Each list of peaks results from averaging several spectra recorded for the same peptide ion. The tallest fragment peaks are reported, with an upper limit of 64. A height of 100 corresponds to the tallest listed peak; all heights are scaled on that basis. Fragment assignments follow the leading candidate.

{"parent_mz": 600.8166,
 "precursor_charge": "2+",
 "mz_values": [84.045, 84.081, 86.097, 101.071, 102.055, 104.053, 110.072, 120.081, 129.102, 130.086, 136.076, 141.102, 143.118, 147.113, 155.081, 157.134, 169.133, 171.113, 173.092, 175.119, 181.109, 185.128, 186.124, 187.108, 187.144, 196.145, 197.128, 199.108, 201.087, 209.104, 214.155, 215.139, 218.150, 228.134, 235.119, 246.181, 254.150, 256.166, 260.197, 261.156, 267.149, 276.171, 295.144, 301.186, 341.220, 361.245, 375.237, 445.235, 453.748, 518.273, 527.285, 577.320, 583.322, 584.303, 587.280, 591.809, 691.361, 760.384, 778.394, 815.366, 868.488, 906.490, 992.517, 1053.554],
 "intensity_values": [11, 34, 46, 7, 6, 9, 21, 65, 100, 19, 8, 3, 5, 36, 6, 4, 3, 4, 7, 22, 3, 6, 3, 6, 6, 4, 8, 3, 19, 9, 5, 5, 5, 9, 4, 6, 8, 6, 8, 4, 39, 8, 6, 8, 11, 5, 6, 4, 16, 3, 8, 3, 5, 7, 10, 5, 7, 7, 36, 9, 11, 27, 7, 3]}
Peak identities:
immonium E-H2O 84.045
immonium K-NH3 84.081
immonium L/I 86.097
immonium E 102.055
immonium F 120.081
y1-H2O 129.102
y1-NH3 130.086
y1 147.113
internal TI-CO 187.144
internal TI-H2O 197.128
internal TI 215.139
y2 260.197
a2 267.149
internal FK 276.171
b2 295.144
y3 361.245
y8-NH3 2+ 445.235
y8 2+ 453.748
y9-H2O 2+ 518.273
y9 2+ 527.285
y5 577.320
parent-H2O 2+ 591.809
y6 691.361
y7-H2O 760.384
y7 778.394
y8 906.490
y9 1053.554
Possible identities:
1. FFKSNSETIK 99%
Modified residues: none
Backbone bonds with an ion: 8 of 9
Protein: Large ribosomal subunit protein uL24 (rplX, P60624)
Residues the ladder does not order: S6-E7

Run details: The analysed material came from Escherichia coli. Fragmented using HCD.